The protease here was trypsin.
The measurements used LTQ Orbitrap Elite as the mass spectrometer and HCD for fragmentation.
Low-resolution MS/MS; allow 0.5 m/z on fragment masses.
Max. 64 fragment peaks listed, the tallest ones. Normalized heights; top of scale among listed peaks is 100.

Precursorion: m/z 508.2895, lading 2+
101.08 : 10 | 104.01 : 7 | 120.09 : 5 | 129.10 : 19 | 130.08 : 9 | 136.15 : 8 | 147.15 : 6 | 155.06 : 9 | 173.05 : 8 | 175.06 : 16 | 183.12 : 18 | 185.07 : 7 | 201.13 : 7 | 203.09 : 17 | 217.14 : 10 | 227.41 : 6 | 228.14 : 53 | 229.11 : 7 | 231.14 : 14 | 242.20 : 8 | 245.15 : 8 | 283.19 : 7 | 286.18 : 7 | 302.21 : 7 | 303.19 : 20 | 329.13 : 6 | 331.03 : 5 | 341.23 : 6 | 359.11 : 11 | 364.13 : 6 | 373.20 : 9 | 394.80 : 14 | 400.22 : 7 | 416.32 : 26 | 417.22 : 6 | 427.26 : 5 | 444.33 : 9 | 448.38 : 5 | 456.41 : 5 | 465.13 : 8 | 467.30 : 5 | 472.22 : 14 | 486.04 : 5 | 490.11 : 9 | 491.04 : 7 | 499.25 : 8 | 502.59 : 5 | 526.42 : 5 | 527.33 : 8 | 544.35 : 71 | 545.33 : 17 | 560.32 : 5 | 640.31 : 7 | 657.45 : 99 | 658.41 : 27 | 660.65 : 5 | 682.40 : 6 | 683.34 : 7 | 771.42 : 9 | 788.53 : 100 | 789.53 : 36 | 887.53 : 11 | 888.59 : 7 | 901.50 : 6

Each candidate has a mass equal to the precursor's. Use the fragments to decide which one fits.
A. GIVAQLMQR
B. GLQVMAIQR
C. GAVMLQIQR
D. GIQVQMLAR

Option: C; peptide: GAVMLQIQR. Matches (b and y ions) = 4 for A, 4 for B, 14 for C and 6 for D.

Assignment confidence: almost certain, 99%
Peak assignments:
m/z 175.06: y1
m/z 303.19: y2
m/z 416.32: y3
m/z 544.35: y4
m/z 657.45: y5
m/z 788.53: y6
m/z 394.80: y6++
m/z 887.53: y7
m/z 129.10: b2
m/z 228.14: b3
m/z 359.11: b4
m/z 472.22: b5
m/z 286.18: y2-NH3
m/z 527.33: y4-NH3
m/z 640.31: y5-NH3
m/z 771.42: y6-NH3
m/z 341.23: b4-H2O
m/z 101.08: a2
m/z 444.33: y7++ or a5
m/z 104.01: M immonium
m/z 417.22: y3 iso1
m/z 545.33: y4 iso1
m/z 658.41: y5 iso1
m/z 789.53: y6 iso1
m/z 888.59: y7 iso1